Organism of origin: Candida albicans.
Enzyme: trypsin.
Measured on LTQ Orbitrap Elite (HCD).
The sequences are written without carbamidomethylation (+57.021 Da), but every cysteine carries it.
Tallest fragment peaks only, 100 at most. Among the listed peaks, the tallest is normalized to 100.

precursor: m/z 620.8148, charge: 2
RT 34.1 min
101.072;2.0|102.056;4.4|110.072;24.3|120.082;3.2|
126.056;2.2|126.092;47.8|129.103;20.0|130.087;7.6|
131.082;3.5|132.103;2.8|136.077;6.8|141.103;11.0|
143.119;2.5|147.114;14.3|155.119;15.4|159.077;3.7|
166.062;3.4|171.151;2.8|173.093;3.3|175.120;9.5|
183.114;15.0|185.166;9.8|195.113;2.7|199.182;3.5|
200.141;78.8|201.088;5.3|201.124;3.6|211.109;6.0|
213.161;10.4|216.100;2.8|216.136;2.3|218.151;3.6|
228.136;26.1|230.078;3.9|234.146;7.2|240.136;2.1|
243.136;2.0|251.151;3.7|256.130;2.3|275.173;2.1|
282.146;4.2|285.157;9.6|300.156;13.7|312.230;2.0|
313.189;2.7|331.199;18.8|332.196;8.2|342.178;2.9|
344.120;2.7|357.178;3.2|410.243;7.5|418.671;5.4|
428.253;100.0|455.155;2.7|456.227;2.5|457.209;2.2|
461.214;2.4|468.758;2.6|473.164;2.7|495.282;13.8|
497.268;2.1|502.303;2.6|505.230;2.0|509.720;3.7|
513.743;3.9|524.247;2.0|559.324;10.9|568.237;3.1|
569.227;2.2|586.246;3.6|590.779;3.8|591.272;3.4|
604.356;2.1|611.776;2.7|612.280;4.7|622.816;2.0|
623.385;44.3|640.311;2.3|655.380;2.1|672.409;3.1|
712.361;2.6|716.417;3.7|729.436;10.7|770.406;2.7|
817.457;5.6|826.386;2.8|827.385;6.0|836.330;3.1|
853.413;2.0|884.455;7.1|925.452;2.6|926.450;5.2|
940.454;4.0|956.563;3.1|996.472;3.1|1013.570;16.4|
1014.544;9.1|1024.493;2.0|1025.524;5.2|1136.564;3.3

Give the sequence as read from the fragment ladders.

A neutral mass of 1239.615 Da follows from the precursor at m/z 620.8148 with charge 2+.

y ladder, starting at 19.018 for water plus a proton, read from the C-terminus:
y1 147.114: +128.096 = K
y2 234.146: +87.032 = S
y3 331.199: +97.053 = P
y4 428.253: +97.054 = P
y6 655.380: +227.127 = possibly A + R, or L/I + N, or Q + V (order not shown)
y7 770.406: +115.026 = D
y8 884.455: +114.049 = N
What remains between the final y ion and the whole peptide (MH+)? 356.17 = a stretch that the mass alone does not identify

For the b series, read from the N-terminus and start from a proton (1.007):
b2 228.136: +227.129 = possibly A + R, or L/I + N, or Q + V (order not shown)
b3 357.178: +129.042 = E
b5 586.246: +229.068 = possibly D + N (order not shown)

These singly charged ions give only part of the sequence: [227.129]END[227.127]PPSK.

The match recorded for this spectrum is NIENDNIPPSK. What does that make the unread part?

The gap of 227.129 is NI, calculated 227.127.
The gap of 227.127 is NI, calculated 227.127.
Total: 1239.610 Da calculated, 1239.615 Da from the precursor.

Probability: 0.99
Assignments: 102.056 -> imm E; 129.103 -> y1-H2O; 130.087 -> y1-NH3; 147.114 -> y1; 200.141 -> a2; 211.109 -> b2-NH3; 216.136 -> y2-H2O; 228.136 -> b2; 234.146 -> y2; 282.146 -> int(PPS); 313.189 -> y3-H2O; 331.199 -> y3; 344.120 -> int(NDN); 357.178 -> b3; 410.243 -> y4-H2O; 428.253 -> y4; 457.209 -> int(NDNI); 473.164 -> int(ENDN); 568.237 -> b5-H2O; 569.227 -> b5-NH3; 586.246 -> b5; 655.380 -> y6; 770.406 -> y7; 884.455 -> y8; 996.472 -> y9-NH3